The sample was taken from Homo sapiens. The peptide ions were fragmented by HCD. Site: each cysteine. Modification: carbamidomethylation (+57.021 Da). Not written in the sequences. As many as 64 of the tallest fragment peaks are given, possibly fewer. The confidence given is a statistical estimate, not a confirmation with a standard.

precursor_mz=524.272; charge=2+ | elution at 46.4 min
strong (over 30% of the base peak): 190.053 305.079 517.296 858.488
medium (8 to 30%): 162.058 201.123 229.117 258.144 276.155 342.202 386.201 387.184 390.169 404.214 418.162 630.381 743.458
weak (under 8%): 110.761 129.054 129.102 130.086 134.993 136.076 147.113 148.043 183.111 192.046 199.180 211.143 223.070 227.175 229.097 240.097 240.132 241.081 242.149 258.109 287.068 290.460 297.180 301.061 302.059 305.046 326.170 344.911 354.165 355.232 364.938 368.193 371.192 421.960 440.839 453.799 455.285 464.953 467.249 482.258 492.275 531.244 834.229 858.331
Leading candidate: (ac)-M(ox)DLLLQEK
Assignment confidence: 99%
Modified residues: acetylation on the N-terminus and oxidation on M1
Explained intensity: 88%
Backbone bonds with an ion: 7 of 7
Measured neutral mass: 1046.529 Da
Residues the ladder does not order: none
Labelled peaks:
* 129.102 = y1-H2O+
* 130.086 = y1-NH3+
* 147.113 = y1+
* 162.058 = a1+
* 190.053 = b1+
* 199.180 = internal-LL-CO
* 201.123 = internal-DL-CO
* 227.175 = internal-LL
* 229.117 = internal-DL
* 240.097 = internal-QE-H2O
* 241.081 = b2-CH4SO+
* 242.149 = internal-LQ
* 258.109 = internal-QE
* 258.144 = y2-H2O+
* 276.155 = y2+
* 287.068 = b2-H2O+
* 305.079 = b2+
* 342.202 = internal-DLL
* 354.165 = b3-CH4SO+
* 355.232 = internal-LLQ
* 371.192 = internal-LQE
* 386.201 = y3-H2O+
* 387.184 = y3-NH3+
* 390.169 = a3+
* 404.214 = y3+
* 418.162 = b3+
* 455.285 = internal-DLLL
* 467.249 = b4-CH4SO+
* 492.275 = prec-CH4SO++
* 517.296 = y4+
* 531.244 = b4+
* 630.381 = y5+
* 743.458 = y6+
* 858.488 = y7+